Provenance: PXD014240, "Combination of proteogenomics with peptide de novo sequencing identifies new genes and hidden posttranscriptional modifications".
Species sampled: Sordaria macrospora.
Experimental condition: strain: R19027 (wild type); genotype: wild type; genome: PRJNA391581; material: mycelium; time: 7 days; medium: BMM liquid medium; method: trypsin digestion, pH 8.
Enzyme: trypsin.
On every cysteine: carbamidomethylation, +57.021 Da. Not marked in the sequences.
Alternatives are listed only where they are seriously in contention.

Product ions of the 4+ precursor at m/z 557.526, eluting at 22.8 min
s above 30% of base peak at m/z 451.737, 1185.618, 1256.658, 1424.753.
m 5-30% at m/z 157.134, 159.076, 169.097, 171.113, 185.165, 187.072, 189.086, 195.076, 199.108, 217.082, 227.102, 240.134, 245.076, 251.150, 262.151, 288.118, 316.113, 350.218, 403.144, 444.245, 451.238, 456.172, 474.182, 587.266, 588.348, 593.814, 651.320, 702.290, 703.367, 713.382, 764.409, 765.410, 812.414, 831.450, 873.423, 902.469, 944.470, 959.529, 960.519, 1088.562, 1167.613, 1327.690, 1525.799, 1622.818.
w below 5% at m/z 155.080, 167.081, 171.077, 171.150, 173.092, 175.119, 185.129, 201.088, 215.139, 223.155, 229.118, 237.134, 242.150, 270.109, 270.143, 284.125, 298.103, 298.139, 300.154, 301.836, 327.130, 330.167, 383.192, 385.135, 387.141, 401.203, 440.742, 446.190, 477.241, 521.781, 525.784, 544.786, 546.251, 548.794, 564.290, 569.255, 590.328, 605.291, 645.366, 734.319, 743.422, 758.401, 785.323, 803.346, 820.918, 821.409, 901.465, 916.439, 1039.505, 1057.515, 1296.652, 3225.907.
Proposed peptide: SAEDALDTPAAPEGAKDREGVK
Certainty: 99%
Modified residues: none; Share of listed intensity explained: 64%; Cleavages seen: 14 of 21; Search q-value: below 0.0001; Protein: Calpain catalytic domain-containing protein (SMACR_04079, A0A8S8ZMG9); Protein positions: 152-173; Order taken from the database: S1-A2, G14-K16, R18-K22
Labelled peaks:
| m/z | ion |
|---|---|
| 157.134 | AL-CO internal |
| 159.076 | b2 |
| 169.097 | PA internal |
| 171.113 | TP-CO internal |
| 173.092 | AE-CO internal |
| 185.129 | AL internal |
| 187.072 | DA internal |
| 189.086 | DT-CO internal |
| 199.108 | TP internal |
| 201.088 | AE internal |
| 217.082 | DT internal |
| 227.102 | PE internal |
| 229.118 | LD internal |
| 240.134 | PAA internal |
| 245.076 | ED internal |
| 270.109 | b3-H2O |
| 270.143 | TPA internal |
| 284.125 | PEG internal |
| 288.118 | b3 |
| 298.103 | AED-H2O internal |
| 298.139 | APE internal |
| 300.154 | DAL internal |
| 316.113 | AED internal |
| 330.167 | LDT internal |
| 385.135 | b4-H2O |
| 401.203 | ALDT internal |
| 403.144 | b4 |
| 446.190 | a5 |
| 456.172 | b5-H2O |
| 474.182 | b5 |
| 544.786 | y10++ |
| 569.255 | b6-H2O |
| 587.266 | b6 |
| 588.348 | y5 |
| 702.290 | b7 |
| 703.367 | y6 |
| 785.323 | b8-H2O |
| 803.346 | b8 |
| 812.414 | y16-NH3++ |
| 820.918 | y16++ |
| 959.529 | y9 |
| 1088.562 | y10 |
| 1167.613 | y11-H2O |
| 1185.618 | y11 |
| 1256.658 | y12 |
| 1327.690 | y13 |
| 1424.753 | y14 |
| 1525.799 | y15 |
| 1622.818 | y16-H2O |
Likely interfering peptide: LVHLSNQFR (2+, m/z 557.31): y1 175.119, b3 350.218, y4 564.290, y5 651.320, y7 901.465